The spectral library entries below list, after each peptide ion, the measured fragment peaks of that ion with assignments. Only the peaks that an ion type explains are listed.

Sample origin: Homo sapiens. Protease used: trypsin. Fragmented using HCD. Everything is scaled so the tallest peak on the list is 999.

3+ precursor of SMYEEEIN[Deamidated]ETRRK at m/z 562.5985
102.055 60 imm E
129.102 531 y_1-H2O
130.086 38 y_1-NH3
136.076 334 imm Y
147.113 91 y_1
191.085 484 a_2
219.080 172 b_2
259.092 36 int(EE)
265.117 64 int(YE-CO)
293.113 66 int(YE)
345.206 167 y_5++
402.718 160 y_6++
459.265 82 y_7++
523.784 55 y_8++
579.792 65 y_9-NH3++
588.304 297 y_9++
643.820 93 y_10-H2O++
652.825 346 y_10++
689.403 84 y_5
725.347 68 y_11-H2O++
725.849 77 y_11-NH3++
734.357 999 y_11++
ID confidence: 99%